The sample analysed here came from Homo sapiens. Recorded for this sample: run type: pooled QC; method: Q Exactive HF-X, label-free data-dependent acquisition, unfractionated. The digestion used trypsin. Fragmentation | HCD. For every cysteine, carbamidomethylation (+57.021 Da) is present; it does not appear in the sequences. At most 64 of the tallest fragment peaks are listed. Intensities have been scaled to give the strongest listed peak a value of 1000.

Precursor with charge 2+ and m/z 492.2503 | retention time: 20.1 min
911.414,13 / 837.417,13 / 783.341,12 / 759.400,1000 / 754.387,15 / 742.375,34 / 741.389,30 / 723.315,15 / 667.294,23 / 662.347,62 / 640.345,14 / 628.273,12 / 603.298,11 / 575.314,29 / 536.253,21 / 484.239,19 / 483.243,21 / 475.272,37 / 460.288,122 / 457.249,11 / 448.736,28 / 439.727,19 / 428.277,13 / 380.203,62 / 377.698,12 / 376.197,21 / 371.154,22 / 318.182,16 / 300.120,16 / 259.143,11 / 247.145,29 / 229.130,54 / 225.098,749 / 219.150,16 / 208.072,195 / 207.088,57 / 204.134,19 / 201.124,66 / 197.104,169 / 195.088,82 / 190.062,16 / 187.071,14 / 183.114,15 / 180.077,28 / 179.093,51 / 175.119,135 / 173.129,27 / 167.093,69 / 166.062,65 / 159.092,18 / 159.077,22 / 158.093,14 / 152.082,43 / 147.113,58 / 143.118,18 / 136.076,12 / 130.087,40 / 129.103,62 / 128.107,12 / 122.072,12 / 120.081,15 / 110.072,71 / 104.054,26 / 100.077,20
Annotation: y1 +R = 175.119, y4 +ALT = 460.288, y5 +D = 575.314, y6 +S = 662.347, y7 +P = 759.400, y7++ = 380.203, y8++ +H = 448.736, b2 +SH = 225.098, y1-NH3 = 158.093, y2-NH3 = 259.143, y7-H2O = 741.389, y7-NH3 = 742.375, y8-H2O++ = 439.727, b2-H2O = 207.088, a2 = 197.104, parent-H2O++ = 483.243, internal DA-CO = 159.077, internal DA = 187.071, internal PSD = 300.120, internal PSDA = 371.154, internal PSDAL = 484.239, imm. H = 110.072
Top hit: SHPSDALTR (almost certain, 99%)
PTMs: none | Elemental formula: C40H66N14O15 | Mass error: +2.9 ppm | Explained intensity: 67% | Bonds covered: 6 of 8 | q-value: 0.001 | Protein match: Very long-chain specific acyl-CoA dehydrogenase, mitochondrial (ACADVL, P49748) | Location: 54-62 | Taxon: Homo sapiens | Measured neutral mass: 982.486 Da